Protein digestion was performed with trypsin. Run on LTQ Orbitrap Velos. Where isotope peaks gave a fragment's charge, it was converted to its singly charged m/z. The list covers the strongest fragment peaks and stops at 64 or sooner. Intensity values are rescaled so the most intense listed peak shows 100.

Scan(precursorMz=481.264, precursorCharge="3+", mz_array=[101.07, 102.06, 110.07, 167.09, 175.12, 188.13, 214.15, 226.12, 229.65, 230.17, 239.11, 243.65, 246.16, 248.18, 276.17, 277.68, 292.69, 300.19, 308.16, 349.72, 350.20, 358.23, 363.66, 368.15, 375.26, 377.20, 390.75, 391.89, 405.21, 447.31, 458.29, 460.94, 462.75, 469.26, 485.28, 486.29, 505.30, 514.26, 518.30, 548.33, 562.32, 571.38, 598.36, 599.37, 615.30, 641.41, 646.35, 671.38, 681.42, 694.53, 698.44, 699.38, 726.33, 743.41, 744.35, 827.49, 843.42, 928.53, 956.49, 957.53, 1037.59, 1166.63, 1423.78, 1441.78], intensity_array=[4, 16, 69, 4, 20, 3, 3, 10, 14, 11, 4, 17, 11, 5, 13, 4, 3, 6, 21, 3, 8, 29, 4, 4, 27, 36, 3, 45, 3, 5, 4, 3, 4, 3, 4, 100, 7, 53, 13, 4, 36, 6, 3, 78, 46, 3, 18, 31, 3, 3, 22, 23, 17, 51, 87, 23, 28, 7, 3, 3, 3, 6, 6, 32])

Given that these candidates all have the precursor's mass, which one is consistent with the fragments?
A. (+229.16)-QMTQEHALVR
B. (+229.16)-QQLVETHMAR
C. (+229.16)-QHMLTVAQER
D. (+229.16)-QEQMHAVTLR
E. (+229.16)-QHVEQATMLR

B = (+229.16)-QQLVETHMAR. Series b and y, matched ions: 2 for A, 14 for B, 2 for C, 2 for D and 2 for E.

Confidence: 99%
Fragment ions: y1 = 175.12; y2 = 246.16; y3 = 377.20; y4 = 514.26; y5 = 615.30; y5++ = 308.16; y6 = 744.35; y7 = 843.42; b1 = 358.23; b2 = 486.29; b3 = 599.37; b4 = 698.44; b5 = 827.49; b6 = 928.53; y6-H2O = 726.33; a2 = 458.29; a3 = 571.38; prec = 1441.78; internal TH = 239.11; internal ETH = 368.15; imm(Q) = 101.07; imm(E) = 102.06; imm(H) = 110.07; whole tag = 230.17